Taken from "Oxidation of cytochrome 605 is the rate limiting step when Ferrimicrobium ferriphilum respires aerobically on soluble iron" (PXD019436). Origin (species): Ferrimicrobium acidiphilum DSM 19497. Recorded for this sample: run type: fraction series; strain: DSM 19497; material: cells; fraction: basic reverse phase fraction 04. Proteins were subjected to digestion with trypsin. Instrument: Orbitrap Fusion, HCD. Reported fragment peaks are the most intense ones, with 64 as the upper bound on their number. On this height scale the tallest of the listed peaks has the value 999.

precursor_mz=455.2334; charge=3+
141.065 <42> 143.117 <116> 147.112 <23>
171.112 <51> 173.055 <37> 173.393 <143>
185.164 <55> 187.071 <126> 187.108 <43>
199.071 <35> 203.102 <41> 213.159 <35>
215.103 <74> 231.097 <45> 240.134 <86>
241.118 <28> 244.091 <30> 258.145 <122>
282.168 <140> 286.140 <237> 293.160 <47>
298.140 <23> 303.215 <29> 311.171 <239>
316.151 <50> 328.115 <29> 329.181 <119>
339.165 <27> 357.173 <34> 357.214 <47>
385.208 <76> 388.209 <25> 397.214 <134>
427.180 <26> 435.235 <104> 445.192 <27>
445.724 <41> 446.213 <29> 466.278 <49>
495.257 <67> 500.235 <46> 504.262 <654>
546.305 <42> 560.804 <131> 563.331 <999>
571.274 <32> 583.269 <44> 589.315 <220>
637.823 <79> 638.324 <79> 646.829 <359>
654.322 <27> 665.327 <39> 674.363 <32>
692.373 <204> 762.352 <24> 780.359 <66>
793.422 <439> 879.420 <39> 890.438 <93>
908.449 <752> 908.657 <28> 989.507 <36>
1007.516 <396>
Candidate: AN(+0.98)GIVDTEPYRK
Certainty: 99%
Modified residues: deamidation on N2 | Formula: C59H94N16O21 | Theoretical neutral mass: 1362.6779 Da | Share of listed intensity explained: 83% | Backbone bonds with an ion: 11 of 11 | Protein: Phosphoserine aminotransferase (serC, A0A0D8FYL1) | Position in protein: 329-340 | Residues the ladder does not order: none
Peak labels:
141.065 <42> [unassigned] 143.117 <116> [int. GI-CO] 147.112 <23> [y1]
171.112 <51> [int. GI] 173.055 <37> [int. N(+0.98)G] 173.393 <143> [unassigned]
185.164 <55> [int. IV-CO] 187.071 <126> [b2] 187.108 <43> [int. VD-CO]
199.071 <35> [unassigned] 203.102 <41> [int. TE-CO] 213.159 <35> [int. IV]
215.103 <74> [int. VD] 231.097 <45> [int. TE] 240.134 <86> [unassigned]
241.118 <28> [unassigned] 244.091 <30> [b3] 258.145 <122> [unassigned]
282.168 <140> [y4^2] 286.140 <237> [int. N(+0.98)GI] 293.160 <47> [unassigned]
298.140 <23> [int. VDT-H2O] 303.215 <29> [y2] 311.171 <239> [unassigned]
316.151 <50> [int. VDT] 328.115 <29> [unassigned] 329.181 <119> [a4]
339.165 <27> [b4-H2O] 357.173 <34> [b4] 357.214 <47> [unassigned]
385.208 <76> [int. N(+0.98)GIV] 388.209 <25> [y6-H2O^2] 397.214 <134> [y6^2]
427.180 <26> [unassigned] 435.235 <104> [unassigned] 445.192 <27> [int. VDTE]
445.724 <41> [y7-H2O^2] 446.213 <29> [y7-NH3^2] 466.278 <49> [y3]
495.257 <67> [y8-H2O^2] 500.235 <46> [unassigned] 504.262 <654> [y8^2]
546.305 <42> [y4-NH3] 560.804 <131> [y9^2] 563.331 <999> [y4]
571.274 <32> [b6] 583.269 <44> [unassigned] 589.315 <220> [y10^2]
637.823 <79> [y11-H2O^2] 638.324 <79> [y11-H2O^2 13C] 646.829 <359> [y11^2]
654.322 <27> [unassigned] 665.327 <39> [unassigned] 674.363 <32> [y5-H2O]
692.373 <204> [y5] 762.352 <24> [unassigned] 780.359 <66> [unassigned]
793.422 <439> [y6] 879.420 <39> [unassigned] 890.438 <93> [y7-H2O]
908.449 <752> [y7] 908.657 <28> [unassigned] 989.507 <36> [y8-H2O]
1007.516 <396> [y8]